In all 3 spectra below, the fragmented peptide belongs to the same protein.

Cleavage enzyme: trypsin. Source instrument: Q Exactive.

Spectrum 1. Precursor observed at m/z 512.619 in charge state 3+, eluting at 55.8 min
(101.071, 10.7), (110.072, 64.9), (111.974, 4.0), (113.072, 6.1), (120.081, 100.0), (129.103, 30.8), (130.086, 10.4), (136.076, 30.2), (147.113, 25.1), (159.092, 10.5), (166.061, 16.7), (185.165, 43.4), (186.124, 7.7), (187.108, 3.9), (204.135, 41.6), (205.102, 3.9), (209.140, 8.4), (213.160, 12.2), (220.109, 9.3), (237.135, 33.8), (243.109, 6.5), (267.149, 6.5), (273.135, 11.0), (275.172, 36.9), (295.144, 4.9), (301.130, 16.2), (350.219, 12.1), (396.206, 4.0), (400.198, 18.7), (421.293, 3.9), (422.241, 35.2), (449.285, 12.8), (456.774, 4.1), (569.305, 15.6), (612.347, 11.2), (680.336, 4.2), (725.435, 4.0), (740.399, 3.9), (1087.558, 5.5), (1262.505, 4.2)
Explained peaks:
101.071  immonium Q
110.072  immonium H
120.081  immonium F
129.103  y1-H2O
130.086  y1-NH3
136.076  immonium Y
147.113  y1
185.165  a2
186.124  y2-H2O
187.108  y2-NH3
204.135  y2
209.140  int VH-CO
213.160  b2
237.135  int VH
243.109  int NQ
267.149  int FF-CO
273.135  int HY-CO
275.172  y3
295.144  int FF
301.130  int HY
350.219  int IVH
400.198  int VHY
421.293  a4
422.241  y4
449.285  b4
569.305  y5
612.347  b5
680.336  y6-NH3
725.435  b6
1087.558  y9
Rank 1: VIVHYLNQFFAGK
Confidence: secure, 99%

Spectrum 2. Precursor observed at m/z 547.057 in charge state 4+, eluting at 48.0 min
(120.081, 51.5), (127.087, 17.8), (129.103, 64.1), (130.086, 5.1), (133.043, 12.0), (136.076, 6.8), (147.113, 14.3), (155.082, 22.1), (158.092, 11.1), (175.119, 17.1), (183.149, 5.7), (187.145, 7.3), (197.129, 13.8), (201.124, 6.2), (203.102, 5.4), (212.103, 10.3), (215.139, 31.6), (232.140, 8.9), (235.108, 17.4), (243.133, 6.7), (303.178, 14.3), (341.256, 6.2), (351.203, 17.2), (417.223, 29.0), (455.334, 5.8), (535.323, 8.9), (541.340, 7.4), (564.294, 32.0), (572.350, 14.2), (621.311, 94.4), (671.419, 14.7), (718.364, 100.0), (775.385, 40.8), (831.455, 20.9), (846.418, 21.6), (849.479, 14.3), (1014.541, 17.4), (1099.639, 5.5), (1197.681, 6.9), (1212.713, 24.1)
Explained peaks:
120.081  immonium F
127.087  int GP-CO
155.082  int GP
158.092  y1-NH3
175.119  y1
212.103  int GPG
215.139  int LE-CO
232.140  y2
243.133  int LE
303.178  y3
341.256  b3
417.223  y4
564.294  y5
621.311  y6
718.364  y7
775.385  y8
846.418  y9
1014.541  b9
Rank 1: KVLEETKADLLVAGPGFNAGR
Confidence: secure, 99%

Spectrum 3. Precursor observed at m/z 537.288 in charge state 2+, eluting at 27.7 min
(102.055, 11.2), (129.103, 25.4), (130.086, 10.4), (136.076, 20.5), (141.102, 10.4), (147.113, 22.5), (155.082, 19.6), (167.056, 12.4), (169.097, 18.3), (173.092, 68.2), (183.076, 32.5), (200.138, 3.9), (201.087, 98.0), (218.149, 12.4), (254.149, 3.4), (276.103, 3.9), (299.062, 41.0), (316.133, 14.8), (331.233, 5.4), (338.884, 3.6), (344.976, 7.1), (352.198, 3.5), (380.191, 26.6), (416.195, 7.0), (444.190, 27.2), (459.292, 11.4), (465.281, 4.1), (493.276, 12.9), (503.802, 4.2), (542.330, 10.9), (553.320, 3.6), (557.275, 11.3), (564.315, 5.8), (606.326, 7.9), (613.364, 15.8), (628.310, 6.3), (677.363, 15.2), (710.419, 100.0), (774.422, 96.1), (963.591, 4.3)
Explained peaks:
102.055  a1
129.103  y1-H2O
130.086  y1-NH3
141.102  int PA-CO
147.113  y1
169.097  int PA
173.092  a2
183.076  b2-H2O
200.138  y2-H2O
201.087  b2
218.149  y2
276.103  int AM[+15.9949]G
316.133  int PAM[+15.9949]
331.233  y3
444.190  int PAM[+15.9949]GA
459.292  y5
542.330  y6-CH4SO
557.275  int PAM[+15.9949]GAI
606.326  y6
613.364  y7-CH4SO
677.363  y7
710.419  y8-CH4SO
774.422  y8
Rank 1: EAVPAM[+15.9949]GAIAK
Confidence: secure, 99%

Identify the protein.
Glycine reductase complex selenoprotein GrdB2 (TPE_2133, S5ZPS2, Treponema pedis).

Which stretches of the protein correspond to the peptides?
VIVHYLNQFFAGK (4-16), KVLEETKADLLVAGPGFNAGR (73-93), EAVPAMGAIAK (144-154).

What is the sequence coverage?
45 of 347 residues (13%).